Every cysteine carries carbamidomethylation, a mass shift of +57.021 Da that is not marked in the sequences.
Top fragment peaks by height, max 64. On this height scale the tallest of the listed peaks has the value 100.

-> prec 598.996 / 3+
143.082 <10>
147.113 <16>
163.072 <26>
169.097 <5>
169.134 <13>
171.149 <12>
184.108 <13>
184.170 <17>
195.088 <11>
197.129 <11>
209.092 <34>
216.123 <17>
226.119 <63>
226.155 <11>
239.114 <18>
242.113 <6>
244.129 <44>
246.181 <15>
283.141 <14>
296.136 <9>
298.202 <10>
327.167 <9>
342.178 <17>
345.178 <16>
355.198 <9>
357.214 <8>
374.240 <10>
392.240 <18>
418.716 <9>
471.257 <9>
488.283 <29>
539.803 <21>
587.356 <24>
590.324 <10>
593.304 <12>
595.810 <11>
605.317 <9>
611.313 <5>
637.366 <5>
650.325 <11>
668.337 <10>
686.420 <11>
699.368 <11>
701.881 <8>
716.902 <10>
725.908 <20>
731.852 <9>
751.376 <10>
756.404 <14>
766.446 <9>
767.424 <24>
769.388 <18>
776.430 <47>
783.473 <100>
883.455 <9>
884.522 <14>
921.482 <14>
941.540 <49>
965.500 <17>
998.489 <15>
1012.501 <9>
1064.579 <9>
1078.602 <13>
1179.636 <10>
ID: DKTGTITHGTPVVNQVK (almost certain)
Elemental formula: C77H131N23O26
Explained intensity: 68%
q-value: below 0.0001
From protein: Copper-transporting ATPase 1 (Atp7a, Q64430)
Organism: Mus musculus
Annotation: 147.11 is y1+; 169.13 is internal PV-CO; 195.09 is internal HG; 197.13 is internal PV; 226.12 is b2-H2O+; 239.11 is internal TH; 244.13 is b2+; 246.18 is y2+; 296.14 is internal THG; 327.17 is b3-H2O+; 342.18 is internal VNQ; 345.18 is b3+; 355.20 is internal GTPV; 357.21 is y3-NH3+; 374.24 is y3+; 392.24 is y7++; 418.72 is b8-H2O++; 471.26 is y4-NH3+; 488.28 is y4+; 539.80 is y10++; 587.36 is y5+; 590.32 is y11++; 595.81 is b12-H2O++; 637.37 is internal PVVNQV; 686.42 is y6+; 699.37 is b7-H2O+; 716.90 is y14-H2O++; 725.91 is y14++; 766.45 is y7-NH3+; 767.42 is y15-H2O++; 776.43 is y15++; 783.47 is y7+; 884.52 is y8+; 941.54 is y9+; 1012.50 is b10+; 1078.60 is y10+; 1179.64 is y11+

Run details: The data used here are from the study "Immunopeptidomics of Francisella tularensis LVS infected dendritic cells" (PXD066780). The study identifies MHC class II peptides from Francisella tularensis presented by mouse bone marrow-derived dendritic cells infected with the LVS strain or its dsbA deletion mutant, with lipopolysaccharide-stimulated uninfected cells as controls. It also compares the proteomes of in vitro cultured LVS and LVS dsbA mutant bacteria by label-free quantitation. No protease step here; the peptides were measured undigested. The data come from Q Exactive.